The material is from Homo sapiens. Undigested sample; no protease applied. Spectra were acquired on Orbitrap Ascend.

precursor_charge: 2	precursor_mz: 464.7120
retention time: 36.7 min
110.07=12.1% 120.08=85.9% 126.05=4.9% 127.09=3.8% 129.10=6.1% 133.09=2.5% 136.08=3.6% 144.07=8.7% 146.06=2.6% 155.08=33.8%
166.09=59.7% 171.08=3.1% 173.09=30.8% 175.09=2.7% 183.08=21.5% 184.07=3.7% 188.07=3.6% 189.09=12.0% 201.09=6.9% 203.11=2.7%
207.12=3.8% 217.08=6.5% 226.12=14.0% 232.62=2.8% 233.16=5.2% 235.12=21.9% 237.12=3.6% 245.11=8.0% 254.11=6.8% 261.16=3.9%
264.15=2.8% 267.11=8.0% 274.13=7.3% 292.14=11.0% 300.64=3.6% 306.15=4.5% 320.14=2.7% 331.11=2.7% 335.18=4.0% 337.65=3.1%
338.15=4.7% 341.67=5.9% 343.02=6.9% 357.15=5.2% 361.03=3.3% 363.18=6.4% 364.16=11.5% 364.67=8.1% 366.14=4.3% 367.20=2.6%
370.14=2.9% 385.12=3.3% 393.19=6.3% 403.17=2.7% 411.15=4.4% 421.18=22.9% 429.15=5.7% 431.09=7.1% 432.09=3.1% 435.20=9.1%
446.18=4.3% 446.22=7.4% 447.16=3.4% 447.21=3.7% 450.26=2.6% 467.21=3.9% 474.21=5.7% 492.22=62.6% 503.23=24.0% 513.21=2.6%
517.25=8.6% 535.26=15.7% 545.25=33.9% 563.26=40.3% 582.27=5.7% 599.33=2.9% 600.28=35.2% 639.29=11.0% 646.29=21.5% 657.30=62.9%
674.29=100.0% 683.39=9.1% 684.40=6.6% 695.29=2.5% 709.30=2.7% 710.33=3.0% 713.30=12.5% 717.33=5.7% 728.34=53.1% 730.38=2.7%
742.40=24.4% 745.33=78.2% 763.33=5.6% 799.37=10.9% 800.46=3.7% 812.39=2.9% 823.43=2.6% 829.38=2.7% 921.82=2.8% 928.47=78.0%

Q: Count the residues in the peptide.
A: Its length is 9 residues.

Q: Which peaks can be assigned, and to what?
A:
y1	166.09
y2	237.12
y4	503.23
y5	600.28
y5^2	300.64
y6	657.30
y7	728.34
y7^2	364.67
y8	799.37
b2	201.09
b6	563.26
b8	763.33
y5-H2O	582.27
y6-H2O	639.29
y7-H2O	710.33
b2-H2O	183.08
b3-H2O	254.11
b6-H2O	545.25
b7-H2O	674.29
b7-H2O^2	337.65
b8-H2O	745.33
a2	173.09
a6	535.26
int. GP-CO	127.09
int. GP	155.08
int. PH-CO	207.12
int. AGP	226.12
int. PH	235.12
int. HE	267.11
int. GPH	292.14
int. HEA-H2O	320.14
int. HEA	338.15
int. AGPH	363.18
int. PHE	364.16
int. GPHE	421.18
int. PHEA	435.20
imm. H	110.07
imm. F	120.08

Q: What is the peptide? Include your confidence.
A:
1) EAAGPHEAF, almost certain

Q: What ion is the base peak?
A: Ion: b7-H2O. m/z: 674.29. Corresponds to the first 7 residues (EAAGPHE), charge 1+ after loss of water.

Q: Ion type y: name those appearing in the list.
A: y1, y2, y4, y5, y6, y7 and y8.

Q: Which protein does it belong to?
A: Zinc finger protein 449 (ZNF449, Q6P9G9), residues 40 to 48.

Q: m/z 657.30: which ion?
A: m/z 657.30 corresponds to y6, i.e. the last 6 residues (GPHEAF), charge 1+.